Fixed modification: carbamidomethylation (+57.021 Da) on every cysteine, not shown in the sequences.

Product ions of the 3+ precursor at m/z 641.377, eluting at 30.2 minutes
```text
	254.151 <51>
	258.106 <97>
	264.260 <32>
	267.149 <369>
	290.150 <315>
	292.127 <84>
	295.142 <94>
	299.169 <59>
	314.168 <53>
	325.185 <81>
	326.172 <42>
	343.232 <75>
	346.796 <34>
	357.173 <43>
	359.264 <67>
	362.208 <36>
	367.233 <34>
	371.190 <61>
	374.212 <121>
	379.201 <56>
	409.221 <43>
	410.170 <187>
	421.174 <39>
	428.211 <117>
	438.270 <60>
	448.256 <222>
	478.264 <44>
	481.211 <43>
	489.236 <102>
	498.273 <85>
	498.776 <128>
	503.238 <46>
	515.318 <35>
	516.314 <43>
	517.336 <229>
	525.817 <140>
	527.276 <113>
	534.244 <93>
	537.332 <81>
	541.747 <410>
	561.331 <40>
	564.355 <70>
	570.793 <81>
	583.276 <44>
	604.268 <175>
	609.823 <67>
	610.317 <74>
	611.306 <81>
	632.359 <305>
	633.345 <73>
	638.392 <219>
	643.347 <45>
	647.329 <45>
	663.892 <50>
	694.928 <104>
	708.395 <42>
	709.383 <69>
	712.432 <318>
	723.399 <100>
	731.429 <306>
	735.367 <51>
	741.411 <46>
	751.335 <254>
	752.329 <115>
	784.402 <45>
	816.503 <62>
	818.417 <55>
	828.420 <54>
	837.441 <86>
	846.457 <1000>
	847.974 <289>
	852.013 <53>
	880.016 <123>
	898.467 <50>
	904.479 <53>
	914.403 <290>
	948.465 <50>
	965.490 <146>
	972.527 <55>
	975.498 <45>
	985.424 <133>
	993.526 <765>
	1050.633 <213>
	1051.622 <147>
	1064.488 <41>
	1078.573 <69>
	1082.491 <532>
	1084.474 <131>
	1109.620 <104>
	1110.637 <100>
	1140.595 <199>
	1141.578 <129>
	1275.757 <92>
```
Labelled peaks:
y4+ 516.31
y6+ +PV 712.43
y9+ +PIQ 1050.63
y9++ 525.82
y11+ +PK 1275.76
y11++ 638.39
y12++ +L 694.93
y16++ 880.02
b3+ +YGA 292.13
b4+ +E 421.17
b6+ +LL 647.33
Leading candidate: YGAELLPKPIQPVELVR
Posterior probability: 0.90
Next best: nothing close
Calculated mass: 1921.1037 Da; Share of listed intensity explained: 12%; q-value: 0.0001; Protein: Response regulator (MXAN_0763, Q1DE94); Position in protein: 95-111; Taxon: Myxococcus xanthus; Precursor neutral mass: 1921.109 Da
Further peaks fit a co-eluting peptide: VEQAVITVPAYFDDAQR (3+), giving b3+ 357.17, y3+ 374.21, b4+ 428.21, y4+ 489.24, y5+ 604.27, b7+ 741.41, y6+ 751.34, y9+ 1082.49

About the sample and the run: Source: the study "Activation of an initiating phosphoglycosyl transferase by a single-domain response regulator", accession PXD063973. Sample species: Myxococcus xanthus DK 1622. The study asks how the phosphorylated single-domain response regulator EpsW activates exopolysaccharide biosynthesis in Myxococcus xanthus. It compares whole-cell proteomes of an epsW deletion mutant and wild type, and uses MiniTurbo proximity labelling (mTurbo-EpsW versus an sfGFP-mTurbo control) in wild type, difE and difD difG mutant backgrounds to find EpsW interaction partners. The sample: strain: DK1622 background; material: cells. Protein digestion was performed with trypsin. Tandem mass spectra were obtained on Orbitrap Exploris 480 by means of HCD fragmentation.